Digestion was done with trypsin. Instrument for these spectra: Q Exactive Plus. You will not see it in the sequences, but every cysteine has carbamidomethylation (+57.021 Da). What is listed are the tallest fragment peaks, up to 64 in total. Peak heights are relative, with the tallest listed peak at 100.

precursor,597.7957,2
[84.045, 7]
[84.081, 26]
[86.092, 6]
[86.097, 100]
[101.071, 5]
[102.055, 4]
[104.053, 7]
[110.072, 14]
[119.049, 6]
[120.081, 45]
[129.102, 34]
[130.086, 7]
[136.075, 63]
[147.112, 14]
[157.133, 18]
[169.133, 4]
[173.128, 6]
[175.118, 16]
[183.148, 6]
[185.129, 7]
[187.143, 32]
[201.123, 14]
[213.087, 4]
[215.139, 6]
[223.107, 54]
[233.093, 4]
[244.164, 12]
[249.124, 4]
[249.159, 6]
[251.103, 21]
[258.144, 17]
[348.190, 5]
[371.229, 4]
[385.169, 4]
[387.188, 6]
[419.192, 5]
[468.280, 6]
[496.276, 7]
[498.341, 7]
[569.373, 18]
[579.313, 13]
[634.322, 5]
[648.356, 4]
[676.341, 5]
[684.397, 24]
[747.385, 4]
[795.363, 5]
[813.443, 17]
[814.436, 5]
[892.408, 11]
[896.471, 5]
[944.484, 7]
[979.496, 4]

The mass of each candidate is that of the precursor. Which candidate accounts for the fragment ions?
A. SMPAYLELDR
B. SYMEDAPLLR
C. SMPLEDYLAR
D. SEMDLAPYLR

Selected: B, SYMEDAPLLR.

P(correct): 99%
Assigned peaks: 175.118 y1, 498.341 y4, 569.373 y5, 684.397 y6, 813.443 y7, 944.484 y8, 251.103 b2, 233.093 b2-H2O, 223.107 a2, 84.045 imm(E-H2O), 86.097 imm(L/I), 102.055 imm(E), 104.053 imm(M), 136.075 imm(Y)